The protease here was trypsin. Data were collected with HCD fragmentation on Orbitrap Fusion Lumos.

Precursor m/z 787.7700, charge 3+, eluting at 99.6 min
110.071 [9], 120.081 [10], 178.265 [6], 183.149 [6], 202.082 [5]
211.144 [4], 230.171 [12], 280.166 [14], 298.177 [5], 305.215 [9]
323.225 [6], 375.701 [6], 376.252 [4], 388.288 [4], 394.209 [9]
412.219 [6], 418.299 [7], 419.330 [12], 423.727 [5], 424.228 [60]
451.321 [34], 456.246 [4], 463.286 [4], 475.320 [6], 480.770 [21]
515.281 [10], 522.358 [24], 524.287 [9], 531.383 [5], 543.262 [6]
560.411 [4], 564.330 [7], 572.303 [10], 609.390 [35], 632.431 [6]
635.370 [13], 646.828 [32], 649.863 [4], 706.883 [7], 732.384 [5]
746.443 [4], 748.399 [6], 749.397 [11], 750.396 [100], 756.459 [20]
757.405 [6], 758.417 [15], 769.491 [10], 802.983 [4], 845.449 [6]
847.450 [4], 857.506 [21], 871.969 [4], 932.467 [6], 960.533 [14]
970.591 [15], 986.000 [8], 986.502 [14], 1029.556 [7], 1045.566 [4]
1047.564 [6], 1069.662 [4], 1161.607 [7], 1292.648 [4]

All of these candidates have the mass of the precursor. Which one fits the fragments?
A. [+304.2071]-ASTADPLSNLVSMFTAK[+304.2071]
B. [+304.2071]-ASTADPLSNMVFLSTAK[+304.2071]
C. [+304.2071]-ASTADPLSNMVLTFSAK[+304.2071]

Answer: C ([+304.2071]-ASTADPLSNMVLTFSAK[+304.2071]). Compare the matched b and y ions: 11 for A, 14 for B and 17 for C.

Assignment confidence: 99%
Assigned peaks: y1+ at 451.32, y2+ at 522.36, y3+ at 609.39, y4+ at 756.46, y5+ at 857.51, y6+ at 970.59, y7+ at 1069.66, b1+ at 376.25, b2+ at 463.29, b3+ at 564.33, b4+ at 635.37, b5+ at 750.40, b6+ at 847.45, b7+ at 960.53, b8+ at 1047.56, b9+ at 1161.61, b10+ at 1292.65, b5-H2O+ at 732.38, b8-H2O+ at 1029.56, PL-CO internal at 183.15, SN internal at 202.08, PL internal at 211.14, PLS-H2O internal at 280.17, PLS internal at 298.18, PLSN internal at 412.22, PLSNM internal at 543.26, Imm-F at 120.08, whole tag at 305.22